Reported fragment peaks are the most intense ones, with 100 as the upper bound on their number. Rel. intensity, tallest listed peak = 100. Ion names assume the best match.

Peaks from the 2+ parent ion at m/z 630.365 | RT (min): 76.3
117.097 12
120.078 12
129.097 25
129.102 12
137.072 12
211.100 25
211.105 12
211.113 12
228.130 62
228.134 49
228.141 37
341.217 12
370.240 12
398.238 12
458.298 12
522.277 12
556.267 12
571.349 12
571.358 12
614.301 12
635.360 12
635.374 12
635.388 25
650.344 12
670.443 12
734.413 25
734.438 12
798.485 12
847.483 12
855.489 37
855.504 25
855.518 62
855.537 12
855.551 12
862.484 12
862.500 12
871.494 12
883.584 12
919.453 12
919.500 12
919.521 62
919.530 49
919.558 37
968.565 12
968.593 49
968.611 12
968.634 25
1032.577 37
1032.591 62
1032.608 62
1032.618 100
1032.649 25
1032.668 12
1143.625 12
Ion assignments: 522.277: y4; 635.360: y5 +L; 734.413: y6 +V; 862.484: y7 +Q; 919.500: y8 +G; 1032.591: y9 +I; 228.134: b2 +VQ; 341.217: b3 +I; 398.238: b4 +G; 571.358: y5-CH4SO; 798.485: y7-CH4SO; 855.504: y8-CH4SO; 968.593: y9-CH4SO; 1143.625: y10-NH3; 211.105: b2-NH3
Top candidate: VQIGQVLM(ox)SIR 99%
Molecular formula: C54H98N16O16S
Theoretical neutral mass: 1258.7067 Da
Bond coverage: 6 of 10
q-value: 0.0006
Observed mass: 1258.715 Da
Stretches of unproven order: V1-Q2, M8-R11

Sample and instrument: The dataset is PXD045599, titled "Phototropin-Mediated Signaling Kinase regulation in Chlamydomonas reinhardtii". The sample under study is from Chlamydomonas reinhardtii. Phosphoproteomics of Chlamydomonas reinhardtii wild type and phototropin mutant cells to find kinases in the phototropin signaling pathway. Cells were dark acclimated and then exposed to blue light. Proteolysis: trypsin. The instrument used was TripleTOF 5600.